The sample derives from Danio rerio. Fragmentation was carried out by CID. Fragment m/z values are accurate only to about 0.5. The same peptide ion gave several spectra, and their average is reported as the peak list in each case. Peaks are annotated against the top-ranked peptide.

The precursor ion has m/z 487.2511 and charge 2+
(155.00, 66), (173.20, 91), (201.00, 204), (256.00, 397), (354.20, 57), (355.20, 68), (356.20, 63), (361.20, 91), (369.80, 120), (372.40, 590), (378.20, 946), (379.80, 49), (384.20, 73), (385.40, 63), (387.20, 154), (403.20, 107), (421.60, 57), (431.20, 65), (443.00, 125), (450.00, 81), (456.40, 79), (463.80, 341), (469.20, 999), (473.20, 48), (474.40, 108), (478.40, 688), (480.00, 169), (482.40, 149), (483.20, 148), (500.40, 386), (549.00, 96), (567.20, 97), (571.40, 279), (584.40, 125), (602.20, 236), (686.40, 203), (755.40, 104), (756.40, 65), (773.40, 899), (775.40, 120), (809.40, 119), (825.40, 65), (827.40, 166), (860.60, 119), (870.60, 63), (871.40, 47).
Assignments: y3 +PQK = 372.40; y4 +Q = 500.40; y5 +A = 571.40; y6 +D = 686.40; y7 +S = 773.40; y7²⁺ = 387.20; y8 +S = 860.60; b2 +LS = 201.00; b4 +SD = 403.20; b5 +A = 474.40; b6 +Q = 602.20; b8 +PQ = 827.40; y3-H2O = 354.20; y3-NH3 = 355.20; y7-H2O = 755.40; b5-H2O = 456.40; b6-H2O = 584.40; b8-H2O = 809.40; a2 = 173.20; prec-H2O²⁺ = 478.40
Best hit: LSSDAQPQK
Match confidence: near certain
Chemical formula: C40H68N12O16
Calculated monoisotopic mass: 972.4876 Da
Cleavages seen: 7 of 8